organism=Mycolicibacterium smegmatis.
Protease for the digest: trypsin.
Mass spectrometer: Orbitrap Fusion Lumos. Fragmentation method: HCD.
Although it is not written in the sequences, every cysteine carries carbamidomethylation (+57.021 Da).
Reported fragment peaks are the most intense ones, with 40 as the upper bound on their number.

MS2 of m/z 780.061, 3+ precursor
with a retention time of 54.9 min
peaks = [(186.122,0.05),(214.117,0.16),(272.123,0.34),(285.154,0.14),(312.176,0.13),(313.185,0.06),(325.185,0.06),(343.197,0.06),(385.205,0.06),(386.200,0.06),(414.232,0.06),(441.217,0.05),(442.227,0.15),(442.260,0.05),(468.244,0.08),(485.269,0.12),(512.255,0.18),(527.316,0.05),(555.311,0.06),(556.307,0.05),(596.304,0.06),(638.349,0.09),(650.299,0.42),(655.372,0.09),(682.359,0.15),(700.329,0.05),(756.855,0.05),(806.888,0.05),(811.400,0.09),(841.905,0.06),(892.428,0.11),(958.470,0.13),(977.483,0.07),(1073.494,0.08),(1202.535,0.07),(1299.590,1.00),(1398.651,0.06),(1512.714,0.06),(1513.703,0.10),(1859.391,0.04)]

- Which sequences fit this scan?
  AAELGITAVNVPEDFEGIAEHR, 99%

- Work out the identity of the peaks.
  312.176  y2
441.217  y3
512.255  y4
682.359  y6
811.400  y7
958.470  y8
1073.494  y9
1202.535  y10
1299.590  y11
650.299  y11²⁺
1398.651  y12
756.855  y13²⁺
841.905  y15²⁺
892.428  y16²⁺
977.483  y18²⁺
272.123  b3
385.205  b4
442.227  b5
555.311  b6
638.349  b7-H2O
414.232  a5
527.316  a6
186.122  internal VN-CO
214.117  internal VN
285.154  internal AVN
313.185  internal VNV
343.197  internal GITA
386.200  internal TAVN